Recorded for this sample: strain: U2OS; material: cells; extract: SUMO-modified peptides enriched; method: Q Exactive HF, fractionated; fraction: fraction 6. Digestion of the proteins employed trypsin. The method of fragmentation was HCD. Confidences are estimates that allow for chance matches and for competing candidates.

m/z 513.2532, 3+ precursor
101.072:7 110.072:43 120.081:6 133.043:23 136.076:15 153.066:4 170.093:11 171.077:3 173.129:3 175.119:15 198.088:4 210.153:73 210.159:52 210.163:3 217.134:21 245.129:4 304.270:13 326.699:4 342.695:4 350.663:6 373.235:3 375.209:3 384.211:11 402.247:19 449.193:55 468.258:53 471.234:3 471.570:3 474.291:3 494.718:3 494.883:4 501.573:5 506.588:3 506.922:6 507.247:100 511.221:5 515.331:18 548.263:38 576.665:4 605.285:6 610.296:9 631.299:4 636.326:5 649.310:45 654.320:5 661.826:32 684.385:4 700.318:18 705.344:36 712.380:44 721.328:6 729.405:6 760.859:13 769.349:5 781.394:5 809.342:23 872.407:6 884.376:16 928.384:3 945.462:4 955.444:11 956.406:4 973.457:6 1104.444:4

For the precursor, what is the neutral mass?
1536.738 Da; that is (m/z − 1.00728) times 3.

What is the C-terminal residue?
R = arginine.

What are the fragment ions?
{"y1": 175.12, "y3": 449.19, "y4": 548.26, "y5": 649.31, "y6": 809.34, "y7": 956.41, "y9 2+": 605.29, "y10 2+": 661.83, "y11 2+": 705.34, "b6": 729.41, "y5-H2O": 631.30, "b2-H2O": 198.09, "b4-NH3": 468.26, "b6-NH3": 712.38, "b7-NH3": 872.41, "b8-NH3": 973.46, "a1": 101.07, "prec-H2O 3+": 507.25, "int(PF-CO)": 217.13, "int(PF)": 245.13, "imm. F": 120.08, "imm. C(cam)": 133.04}

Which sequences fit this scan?
QSLRPFC(cam)TVC(cam)NR, 0.99

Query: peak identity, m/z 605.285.
It is y9 2+ at m/z 605.285: the last 9 residues (RPFCTVCNR), charge 2+.

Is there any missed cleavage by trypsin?
None were missed.

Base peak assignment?
The m/z 507.247 peak is prec-H2O 3+, meaning the whole peptide after loss of water.